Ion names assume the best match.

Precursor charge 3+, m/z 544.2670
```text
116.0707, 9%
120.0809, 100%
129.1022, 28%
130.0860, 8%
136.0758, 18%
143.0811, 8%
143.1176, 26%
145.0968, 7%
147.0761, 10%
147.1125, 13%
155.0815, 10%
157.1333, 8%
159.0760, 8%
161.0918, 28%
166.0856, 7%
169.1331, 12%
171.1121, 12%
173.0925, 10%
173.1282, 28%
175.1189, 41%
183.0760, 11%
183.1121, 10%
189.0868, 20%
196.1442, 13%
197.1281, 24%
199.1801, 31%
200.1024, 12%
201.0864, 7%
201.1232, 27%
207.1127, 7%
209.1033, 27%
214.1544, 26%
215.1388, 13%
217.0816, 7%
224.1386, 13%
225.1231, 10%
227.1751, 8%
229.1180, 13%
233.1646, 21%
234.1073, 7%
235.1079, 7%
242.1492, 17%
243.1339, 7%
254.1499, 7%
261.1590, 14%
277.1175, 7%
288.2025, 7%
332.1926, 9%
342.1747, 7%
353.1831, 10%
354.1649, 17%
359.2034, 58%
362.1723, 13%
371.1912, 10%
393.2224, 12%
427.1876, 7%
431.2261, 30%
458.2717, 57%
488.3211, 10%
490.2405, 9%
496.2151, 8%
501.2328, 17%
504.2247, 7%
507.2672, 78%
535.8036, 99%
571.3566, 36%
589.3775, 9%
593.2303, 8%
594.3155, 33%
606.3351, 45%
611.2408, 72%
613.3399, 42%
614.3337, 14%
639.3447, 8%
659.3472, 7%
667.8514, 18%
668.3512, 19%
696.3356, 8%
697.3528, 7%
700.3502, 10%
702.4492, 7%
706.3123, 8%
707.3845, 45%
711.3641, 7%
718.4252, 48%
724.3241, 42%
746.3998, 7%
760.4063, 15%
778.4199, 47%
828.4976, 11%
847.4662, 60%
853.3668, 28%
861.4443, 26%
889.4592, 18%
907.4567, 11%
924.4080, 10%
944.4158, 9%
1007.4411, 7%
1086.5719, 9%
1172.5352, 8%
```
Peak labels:
175.1189,y1
393.2224,y3
507.2672,y4
606.3351,y5
707.3845,y6
778.4199,y7
907.4567,y8
209.1033,b2
496.2151,b5
611.2408,b6
724.3241,b7
853.3668,b8
427.1876,b8++
924.4080,b9
490.2405,y4-NH3
760.4063,y7-H2O
889.4592,y8-H2O
593.2303,b6-H2O
706.3123,b7-H2O
1007.4411,b10-H2O
504.2247,b10-H2O++
696.3356,a7
120.0809,F immonium
Peptide call: AHSEADIEATVNAFR
Estimated confidence: high
Close rivals: nothing close
Precursor error: +2.7 ppm; Backbone bonds with an ion: 10 of 14; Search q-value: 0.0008; Specificity: one end was not made by the enzyme; Stretches of unproven order: A1-H2, S3-A5, A13-F14

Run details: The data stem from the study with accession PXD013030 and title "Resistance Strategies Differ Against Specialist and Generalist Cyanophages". Sample details: organism: Synechococcus; treatment: cyanophage infection. Digestion protease: trypsin. The instrument in this experiment was Q Exactive; ions were fragmented by HCD.